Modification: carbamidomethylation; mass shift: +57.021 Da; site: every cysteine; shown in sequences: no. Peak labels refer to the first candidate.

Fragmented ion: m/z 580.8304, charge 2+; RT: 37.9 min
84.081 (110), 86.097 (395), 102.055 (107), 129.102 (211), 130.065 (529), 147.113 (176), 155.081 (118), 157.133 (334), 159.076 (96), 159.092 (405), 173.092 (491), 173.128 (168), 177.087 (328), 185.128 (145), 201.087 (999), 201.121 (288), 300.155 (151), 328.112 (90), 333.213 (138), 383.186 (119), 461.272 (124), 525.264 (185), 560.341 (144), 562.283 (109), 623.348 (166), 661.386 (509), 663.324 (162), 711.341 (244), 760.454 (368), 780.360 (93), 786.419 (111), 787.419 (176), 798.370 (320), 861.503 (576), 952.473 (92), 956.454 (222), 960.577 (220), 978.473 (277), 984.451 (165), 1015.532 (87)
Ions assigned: y1+ at 147.113; y3+ at 333.213; y4+ at 461.272; y5+ at 560.341; y6+ at 661.386; y7+ at 760.454; y8+ at 861.503; y9+ at 960.577; b2+ at 201.087; b3+ at 300.155; y1-H2O+ at 129.102; a2+ at 173.092; internal-VT-CO at 173.128; internal-VT at 201.121; Imm-K-NH3 at 84.081; Imm-E at 102.055
Call: AEVTVTVQSVK, very strong, 99%
Elemental formula: C50H89N13O18
Error: +1.2 ppm
Share of listed intensity explained: 49%
From protein: Trigger factor (tig, A0A9R0UC52)
Organism: Amycolatopsis mediterranei
Cleavage: one end was not made by the enzyme
Residues whose order the peaks leave open: A1-E2, S9-V10

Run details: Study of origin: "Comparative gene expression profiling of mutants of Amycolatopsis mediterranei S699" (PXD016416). Organism: Amycolatopsis mediterranei S699. Sample details: material: cells. Peptides were generated by digestion with trypsin. Which instrument? Q Exactive.